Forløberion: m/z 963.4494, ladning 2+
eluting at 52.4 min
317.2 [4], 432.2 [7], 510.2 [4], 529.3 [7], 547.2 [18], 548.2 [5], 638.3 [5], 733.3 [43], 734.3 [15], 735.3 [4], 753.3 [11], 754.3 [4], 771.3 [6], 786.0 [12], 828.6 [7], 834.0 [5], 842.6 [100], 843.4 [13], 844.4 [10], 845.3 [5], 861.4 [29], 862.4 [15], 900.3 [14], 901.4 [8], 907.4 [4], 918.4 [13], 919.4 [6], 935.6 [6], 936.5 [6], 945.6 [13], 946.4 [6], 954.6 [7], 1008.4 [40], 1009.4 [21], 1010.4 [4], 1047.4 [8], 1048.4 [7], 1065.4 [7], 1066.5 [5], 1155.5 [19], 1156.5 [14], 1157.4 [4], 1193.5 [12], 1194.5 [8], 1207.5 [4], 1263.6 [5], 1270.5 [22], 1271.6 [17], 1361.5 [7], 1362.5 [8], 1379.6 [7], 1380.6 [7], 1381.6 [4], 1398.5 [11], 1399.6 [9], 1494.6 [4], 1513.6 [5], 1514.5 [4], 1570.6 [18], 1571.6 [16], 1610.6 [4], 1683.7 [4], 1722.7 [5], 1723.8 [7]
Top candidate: EILGDQDFFQWDDLGK
Assignment confidence: confident, 99%
Precursor mass error: -0.0 ppm | Intensity explained: 83% | Bonds covered: 13 of 15 | Stretches of unproven order: E1-I2, G15-K16
Peak identities:
317.2 [4] "y3", 432.2 [7] "y4", 510.2 [4] "b5-18", 529.3 [7] "y5-18", 547.2 [18] "y5", 548.2 [5] "y5 iso1", 638.3 [5] "b6-18", 733.3 [43] "y6", 734.3 [15] "y6 iso1", 735.3 [4] "?", 753.3 [11] "b7-18", 754.3 [4] "?", 771.3 [6] "b7", 786.0 [12] "y13^2", 828.6 [7] "?", 834.0 [5] "?", 842.6 [100] "y14^2", 843.4 [13] "?", 844.4 [10] "?", 845.3 [5] "?", 861.4 [29] "y7", 862.4 [15] "y7 iso1", 900.3 [14] "b8-18", 901.4 [8] "?", 907.4 [4] "?", 918.4 [13] "b8", 919.4 [6] "b8 iso1", 935.6 [6] "?", 936.5 [6] "?", 945.6 [13] "?", 946.4 [6] "?", 954.6 [7] "parent-18^2", 1008.4 [40] "y8", 1009.4 [21] "y8 iso1", 1010.4 [4] "?", 1047.4 [8] "b9-18", 1048.4 [7] "?", 1065.4 [7] "b9", 1066.5 [5] "b9 iso1", 1155.5 [19] "y9", 1156.5 [14] "y9 iso1", 1157.4 [4] "?", 1193.5 [12] "b10", 1194.5 [8] "b10 iso1", 1207.5 [4] "?", 1263.6 [5] "?", 1270.5 [22] "y10", 1271.6 [17] "y10 iso1", 1361.5 [7] "b11-18", 1362.5 [8] "b11-17", 1379.6 [7] "b11", 1380.6 [7] "y11-18", 1381.6 [4] "?", 1398.5 [11] "y11", 1399.6 [9] "y11 iso1", 1494.6 [4] "b12", 1513.6 [5] "y12", 1514.5 [4] "y12 iso1", 1570.6 [18] "y13", 1571.6 [16] "y13 iso1", 1610.6 [4] "?", 1683.7 [4] "y14", 1722.7 [5] "b14", 1723.8 [7] "b14 iso1"

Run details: Experimental condition: run type: standard; material: synthetic tryptic peptide pool. Instrument and fragmentation method: Orbitrap Fusion ETD, CID. Low-resolution MS/MS; allow 0.5 m/z on fragment masses. Sample: chemically synthesised peptides.